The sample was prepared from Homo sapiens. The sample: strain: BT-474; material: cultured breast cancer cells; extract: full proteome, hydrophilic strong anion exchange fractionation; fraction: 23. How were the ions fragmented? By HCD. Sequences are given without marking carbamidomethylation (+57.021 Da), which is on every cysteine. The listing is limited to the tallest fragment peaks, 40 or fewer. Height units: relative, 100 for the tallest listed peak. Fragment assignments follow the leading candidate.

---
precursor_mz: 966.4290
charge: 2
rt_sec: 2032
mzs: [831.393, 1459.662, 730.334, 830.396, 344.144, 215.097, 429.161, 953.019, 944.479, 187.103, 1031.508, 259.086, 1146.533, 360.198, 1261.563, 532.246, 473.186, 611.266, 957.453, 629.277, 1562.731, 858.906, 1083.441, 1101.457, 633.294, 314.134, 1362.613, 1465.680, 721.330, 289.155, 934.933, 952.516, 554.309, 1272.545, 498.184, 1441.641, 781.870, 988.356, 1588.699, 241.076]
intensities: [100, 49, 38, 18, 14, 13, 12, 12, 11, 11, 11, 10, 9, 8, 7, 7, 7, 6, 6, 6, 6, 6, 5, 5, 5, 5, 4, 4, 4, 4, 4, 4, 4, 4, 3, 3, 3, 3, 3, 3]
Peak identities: 360.198 y4, 532.246 y6, 633.294 y7, 831.393 y9, 944.479 y10, 1031.508 y11, 1146.533 y12, 1261.563 y13, 1362.613 y14, 1459.662 y15, 730.334 y15++, 1588.699 y16, 344.144 b3, 473.186 b4, 1101.457 b10, 1441.641 y15-H2O, 721.330 y15-H2O++, 1083.441 b10-H2O, 314.134 int. PTD, 429.161 int. PTDD, 629.277 int. PTDDSL
Possible sequences: {"DVEEPTDDSLPTTGDAGGR": 0.99}
Modifications: none
Chemical formula: C77H122N22O36
Error: +2.2 ppm
Intensity explained: 72%
Cleavages seen: 11 of 18
Species: Homo sapiens
Measured neutral mass: 1930.843 Da
Stretches of unproven order: D1-E3, P11-T12, G14-D15, A16-R19